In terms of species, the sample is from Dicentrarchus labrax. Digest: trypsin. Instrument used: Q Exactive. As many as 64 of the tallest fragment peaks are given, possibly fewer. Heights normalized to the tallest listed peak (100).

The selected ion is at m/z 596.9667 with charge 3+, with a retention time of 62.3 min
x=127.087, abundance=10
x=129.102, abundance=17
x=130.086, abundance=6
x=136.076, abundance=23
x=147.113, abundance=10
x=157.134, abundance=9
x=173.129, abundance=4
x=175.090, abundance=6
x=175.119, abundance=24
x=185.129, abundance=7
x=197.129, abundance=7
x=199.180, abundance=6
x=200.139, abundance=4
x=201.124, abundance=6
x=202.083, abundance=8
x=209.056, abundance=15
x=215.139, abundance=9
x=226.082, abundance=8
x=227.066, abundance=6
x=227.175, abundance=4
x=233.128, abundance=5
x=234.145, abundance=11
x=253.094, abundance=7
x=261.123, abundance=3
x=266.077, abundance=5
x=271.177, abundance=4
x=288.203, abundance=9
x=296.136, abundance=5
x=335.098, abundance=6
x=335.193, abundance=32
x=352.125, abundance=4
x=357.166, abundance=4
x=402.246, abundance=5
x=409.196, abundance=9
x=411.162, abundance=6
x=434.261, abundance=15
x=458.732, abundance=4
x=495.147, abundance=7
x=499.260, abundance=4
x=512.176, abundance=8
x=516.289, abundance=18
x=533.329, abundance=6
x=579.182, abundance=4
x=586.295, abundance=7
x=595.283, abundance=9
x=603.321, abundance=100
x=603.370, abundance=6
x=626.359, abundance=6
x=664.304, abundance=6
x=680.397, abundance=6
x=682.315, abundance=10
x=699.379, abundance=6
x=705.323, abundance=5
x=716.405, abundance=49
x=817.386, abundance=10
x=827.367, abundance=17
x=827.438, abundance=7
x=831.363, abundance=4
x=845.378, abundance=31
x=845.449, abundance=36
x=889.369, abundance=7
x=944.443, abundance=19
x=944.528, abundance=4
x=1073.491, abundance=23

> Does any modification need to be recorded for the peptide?
Nope.

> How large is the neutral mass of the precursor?
First m/z − 1.00728, then × 3: 1787.878 Da.

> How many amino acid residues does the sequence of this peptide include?
It has 16 residues.

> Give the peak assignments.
{"603.321": "y5", "716.405": "y6", "845.449": "y7", "845.378": "b8", "175.119": "y1", "1073.491": "b10", "136.076": "imm(Y)", "944.443": "b9", "516.289": "y4", "827.367": "b8-H2O", "817.386": "a8", "682.315": "b7", "288.203": "y2", "595.283": "b6", "157.134": "a2", "202.083": "SN internal", "185.129": "b2", "827.438": "y7-H2O", "253.094": "HD internal", "586.295": "y5-NH3", "699.379": "y6-NH3", "411.162": "SAHD internal", "664.304": "b7-H2O", "201.124": "IS internal", "296.136": "SAH internal", "402.246": "y3", "271.177": "y2-NH3", "499.260": "y4-NH3", "173.129": "IS-CO internal"}

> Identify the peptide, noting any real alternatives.
  LASAHDSYVEISNNLR (very high)